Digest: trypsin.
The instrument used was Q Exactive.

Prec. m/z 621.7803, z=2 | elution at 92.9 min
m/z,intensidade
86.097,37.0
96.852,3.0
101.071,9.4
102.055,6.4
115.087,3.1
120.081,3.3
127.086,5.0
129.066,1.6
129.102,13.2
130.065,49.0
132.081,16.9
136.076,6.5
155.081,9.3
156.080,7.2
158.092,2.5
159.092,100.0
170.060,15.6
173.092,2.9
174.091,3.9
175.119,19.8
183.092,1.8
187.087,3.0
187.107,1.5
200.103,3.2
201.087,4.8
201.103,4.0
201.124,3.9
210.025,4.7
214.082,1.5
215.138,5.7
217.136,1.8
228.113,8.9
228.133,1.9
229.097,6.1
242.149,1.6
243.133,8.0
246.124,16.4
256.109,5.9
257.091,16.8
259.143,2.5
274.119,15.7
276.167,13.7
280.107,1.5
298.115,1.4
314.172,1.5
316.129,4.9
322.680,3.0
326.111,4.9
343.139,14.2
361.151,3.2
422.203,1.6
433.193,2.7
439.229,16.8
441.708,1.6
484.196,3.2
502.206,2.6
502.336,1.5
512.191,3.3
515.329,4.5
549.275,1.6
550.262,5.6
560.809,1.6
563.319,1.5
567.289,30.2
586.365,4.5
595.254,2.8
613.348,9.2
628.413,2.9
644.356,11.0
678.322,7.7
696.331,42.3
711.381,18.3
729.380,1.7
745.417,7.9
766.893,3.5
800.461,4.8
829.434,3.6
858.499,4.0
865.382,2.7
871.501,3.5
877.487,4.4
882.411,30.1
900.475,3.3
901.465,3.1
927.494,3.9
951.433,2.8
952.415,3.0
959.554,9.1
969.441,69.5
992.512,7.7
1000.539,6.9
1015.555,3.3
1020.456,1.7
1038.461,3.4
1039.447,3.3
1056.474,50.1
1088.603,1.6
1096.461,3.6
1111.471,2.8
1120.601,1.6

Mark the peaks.
101.071 is Q immonium, 102.055 is E immonium, 136.076 is Y immonium, 158.092 is y1-NH3, 159.092 is W immonium, 175.119 is y1, 246.124 is a2, 256.109 is b2-H2O, 259.143 is y2-NH3, 274.119 is b2, 276.167 is y2, 316.129 is internal-WE, 343.139 is b3-H2O, 361.151 is b3, 422.203 is y3-NH3, 433.193 is y6-NH3++, 439.229 is y3, 441.708 is y6++, 549.275 is y4-H2O, 550.262 is y4-NH3, 567.289 is y4, 678.322 is y5-H2O, 696.331 is y5, 865.382 is y6-NH3, 882.411 is y6, 951.433 is y7-H2O, 952.415 is y7-NH3, 969.441 is y7, 1038.461 is y8-H2O, 1039.447 is y8-NH3, 1056.474 is y8

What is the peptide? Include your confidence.
* WSSWEQYTR (0.99)

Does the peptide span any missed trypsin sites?
No, none.

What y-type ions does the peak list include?
y1, y2, y3, y4, y5, y6, y7 and y8.

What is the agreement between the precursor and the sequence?
The calculated m/z is 621.7805, so the error is -0.4 ppm.

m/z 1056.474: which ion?
At m/z 1056.474 the ion is y8, which denotes the last 8 residues (SSWEQYTR), charge 1+.